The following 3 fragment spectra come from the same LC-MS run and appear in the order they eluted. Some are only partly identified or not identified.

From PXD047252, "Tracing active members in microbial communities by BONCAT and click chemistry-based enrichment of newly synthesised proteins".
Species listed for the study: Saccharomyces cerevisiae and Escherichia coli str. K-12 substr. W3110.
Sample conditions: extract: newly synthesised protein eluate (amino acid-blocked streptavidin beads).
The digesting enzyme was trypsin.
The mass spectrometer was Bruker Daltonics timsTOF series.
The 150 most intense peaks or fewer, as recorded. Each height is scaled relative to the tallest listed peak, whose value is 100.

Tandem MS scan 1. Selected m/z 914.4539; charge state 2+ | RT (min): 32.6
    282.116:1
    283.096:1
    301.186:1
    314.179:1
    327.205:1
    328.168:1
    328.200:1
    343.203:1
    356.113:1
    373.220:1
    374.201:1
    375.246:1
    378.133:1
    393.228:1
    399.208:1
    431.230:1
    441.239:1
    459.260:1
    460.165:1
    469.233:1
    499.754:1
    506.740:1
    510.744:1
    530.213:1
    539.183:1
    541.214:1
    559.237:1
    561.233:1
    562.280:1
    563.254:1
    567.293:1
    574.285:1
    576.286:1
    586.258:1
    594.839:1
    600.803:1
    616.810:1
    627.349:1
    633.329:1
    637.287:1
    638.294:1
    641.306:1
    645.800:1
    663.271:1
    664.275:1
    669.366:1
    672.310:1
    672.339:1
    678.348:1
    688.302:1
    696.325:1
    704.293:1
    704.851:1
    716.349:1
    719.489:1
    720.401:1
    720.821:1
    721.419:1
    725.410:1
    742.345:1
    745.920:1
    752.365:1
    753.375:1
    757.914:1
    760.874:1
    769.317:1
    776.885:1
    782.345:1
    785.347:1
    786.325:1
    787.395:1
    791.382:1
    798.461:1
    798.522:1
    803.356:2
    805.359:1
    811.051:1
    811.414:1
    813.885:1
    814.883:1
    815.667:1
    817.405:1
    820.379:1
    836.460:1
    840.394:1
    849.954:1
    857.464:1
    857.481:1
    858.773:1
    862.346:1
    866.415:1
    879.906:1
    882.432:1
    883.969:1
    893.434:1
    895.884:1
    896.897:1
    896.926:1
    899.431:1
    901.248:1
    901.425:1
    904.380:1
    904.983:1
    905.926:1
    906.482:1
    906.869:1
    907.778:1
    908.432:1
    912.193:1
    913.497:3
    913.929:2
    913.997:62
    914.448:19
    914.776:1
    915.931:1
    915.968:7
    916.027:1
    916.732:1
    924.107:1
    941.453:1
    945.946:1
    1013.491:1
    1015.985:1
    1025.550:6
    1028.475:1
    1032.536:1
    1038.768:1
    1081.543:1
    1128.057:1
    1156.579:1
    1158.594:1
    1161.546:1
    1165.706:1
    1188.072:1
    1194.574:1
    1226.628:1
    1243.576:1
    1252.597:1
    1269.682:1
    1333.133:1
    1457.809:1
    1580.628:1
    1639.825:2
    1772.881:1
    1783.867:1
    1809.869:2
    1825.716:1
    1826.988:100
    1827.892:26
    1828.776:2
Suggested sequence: NETDVLMPAPITYAHR
Estimated confidence: 0.60
Close rivals: something unlisted (0.40)
Peak annotations: b4 at 460.17, b5 at 559.24, b6 at 672.31, b7-H2O at 785.35, b7-NH3 at 786.33, b7 at 803.36, y7 at 857.46, prec-NH3++ at 905.93, y9 at 1025.55, y10 at 1156.58, y11 at 1269.68

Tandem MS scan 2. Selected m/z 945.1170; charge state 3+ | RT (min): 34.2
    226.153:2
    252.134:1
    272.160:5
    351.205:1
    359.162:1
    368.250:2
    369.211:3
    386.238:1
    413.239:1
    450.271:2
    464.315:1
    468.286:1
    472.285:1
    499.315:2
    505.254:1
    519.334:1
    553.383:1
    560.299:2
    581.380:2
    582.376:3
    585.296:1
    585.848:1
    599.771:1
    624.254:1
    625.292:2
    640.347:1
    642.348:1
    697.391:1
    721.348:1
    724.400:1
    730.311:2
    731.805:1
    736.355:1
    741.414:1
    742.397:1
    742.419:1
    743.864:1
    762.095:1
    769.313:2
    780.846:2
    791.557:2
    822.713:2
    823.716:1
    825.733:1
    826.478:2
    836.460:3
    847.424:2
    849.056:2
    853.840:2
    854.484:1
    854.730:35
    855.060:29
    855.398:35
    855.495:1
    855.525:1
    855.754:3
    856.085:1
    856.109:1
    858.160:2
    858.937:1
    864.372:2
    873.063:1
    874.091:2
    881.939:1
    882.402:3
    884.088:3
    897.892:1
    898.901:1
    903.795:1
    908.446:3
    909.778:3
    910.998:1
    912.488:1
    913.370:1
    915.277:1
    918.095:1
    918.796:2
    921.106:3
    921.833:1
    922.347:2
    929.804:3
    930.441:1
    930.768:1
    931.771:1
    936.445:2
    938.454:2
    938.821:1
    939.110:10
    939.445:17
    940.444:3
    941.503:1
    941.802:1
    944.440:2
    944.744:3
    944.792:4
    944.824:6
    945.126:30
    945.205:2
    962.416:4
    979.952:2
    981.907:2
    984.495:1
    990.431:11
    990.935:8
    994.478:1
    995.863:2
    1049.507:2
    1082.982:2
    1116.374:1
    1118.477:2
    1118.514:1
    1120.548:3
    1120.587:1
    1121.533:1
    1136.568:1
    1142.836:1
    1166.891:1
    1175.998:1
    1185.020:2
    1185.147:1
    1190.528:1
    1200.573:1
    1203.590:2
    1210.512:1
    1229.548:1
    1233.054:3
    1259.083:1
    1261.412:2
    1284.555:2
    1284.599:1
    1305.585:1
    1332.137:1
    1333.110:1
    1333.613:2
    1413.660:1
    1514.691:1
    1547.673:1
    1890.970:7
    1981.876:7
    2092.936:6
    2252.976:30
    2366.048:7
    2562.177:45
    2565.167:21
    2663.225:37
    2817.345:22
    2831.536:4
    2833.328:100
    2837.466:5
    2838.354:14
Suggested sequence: GLTPVLC[Carbamidomethyl]IGETEAENEAGKTEEVC[Carbamidomethyl]AR
Estimated confidence: 0.90
Cleavages seen: 12 of 25; Organism: Escherichia coli
Peak annotations: b3 at 272.16, b4-H2O at 351.21, b4 at 369.21, b5-H2O at 450.27, b5 at 468.29, y4 at 505.25, y11++ at 625.29, internal PVLC[Carbamidomethyl]IG at 640.35, a8 at 826.48, b8-H2O at 836.46, b8 at 854.48, y23+++ at 854.73, y23+++ 13C at 855.06, y23+++ 13C2 at 855.40, y7 at 864.37, prec-H2O+++ at 939.11, prec-H2O+++ 13C at 939.45, y18-NH3++ at 981.91, y18++ at 990.43, y18++ 13C at 990.94, y9 at 1049.51, y20-NH3++ at 1118.48, y10 at 1120.55, y22++ at 1233.05, y24++ at 1332.14, y19 at 2092.94, y20 at 2252.98, y21 at 2366.05, y23 at 2562.18, y24 at 2663.23, prec at 2833.33

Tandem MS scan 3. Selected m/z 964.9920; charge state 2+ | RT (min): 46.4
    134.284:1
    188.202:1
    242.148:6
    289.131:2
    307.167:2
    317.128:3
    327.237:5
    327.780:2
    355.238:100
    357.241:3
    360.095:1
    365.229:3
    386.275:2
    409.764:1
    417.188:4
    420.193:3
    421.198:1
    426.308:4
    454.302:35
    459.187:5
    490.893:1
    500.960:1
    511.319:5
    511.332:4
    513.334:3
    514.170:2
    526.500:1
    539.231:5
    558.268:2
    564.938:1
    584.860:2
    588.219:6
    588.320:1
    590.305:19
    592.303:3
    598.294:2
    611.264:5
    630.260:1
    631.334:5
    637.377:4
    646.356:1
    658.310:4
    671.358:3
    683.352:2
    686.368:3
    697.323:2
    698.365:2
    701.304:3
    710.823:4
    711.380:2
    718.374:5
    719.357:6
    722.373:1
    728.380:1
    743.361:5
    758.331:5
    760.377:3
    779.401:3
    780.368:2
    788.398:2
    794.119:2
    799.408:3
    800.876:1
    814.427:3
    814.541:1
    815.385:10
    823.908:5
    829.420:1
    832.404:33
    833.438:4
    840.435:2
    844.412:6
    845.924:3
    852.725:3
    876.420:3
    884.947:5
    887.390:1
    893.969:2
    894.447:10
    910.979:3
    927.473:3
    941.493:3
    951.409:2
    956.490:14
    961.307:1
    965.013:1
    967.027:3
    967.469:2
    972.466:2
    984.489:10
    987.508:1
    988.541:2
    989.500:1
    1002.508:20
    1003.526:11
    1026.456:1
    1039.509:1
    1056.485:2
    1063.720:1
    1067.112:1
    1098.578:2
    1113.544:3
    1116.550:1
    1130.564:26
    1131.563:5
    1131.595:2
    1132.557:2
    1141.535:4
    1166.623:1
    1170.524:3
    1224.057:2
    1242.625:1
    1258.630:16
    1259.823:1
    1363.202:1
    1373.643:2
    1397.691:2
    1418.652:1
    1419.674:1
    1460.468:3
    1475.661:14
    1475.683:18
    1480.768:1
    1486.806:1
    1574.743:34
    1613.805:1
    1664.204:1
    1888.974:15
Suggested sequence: [Carbamyl]-VVIVGC[Carbamidomethyl]GAQGLNQGLNMR
Estimated confidence: 0.90
Cleavages seen: 14 of 17; Organism: Escherichia coli
Peak annotations: b2 at 242.15, y2-NH3 at 289.13, internal VGC[Carbamidomethyl] at 317.13, a3 at 327.24, b3 at 355.24, y3 at 420.19, y3 13C at 421.20, a4 at 426.31, b4 at 454.30, b5 at 511.32, y5 at 590.31, b6 at 671.36, y6 at 718.37, b7 at 728.38, b8 at 799.41, y7-NH3 at 815.39, y7 at 832.40, y16++ at 844.41, y17++ at 893.97, b9 at 927.47, prec-NH3++ at 956.49, b10-NH3 at 967.47, b10 at 984.49, y9 at 1002.51, y10-NH3 at 1113.54, y10 at 1130.56, y10 13C at 1131.56, y10 13C2 at 1132.56, y12 at 1258.63, y13 at 1418.65, y14 at 1475.68, y15 at 1574.74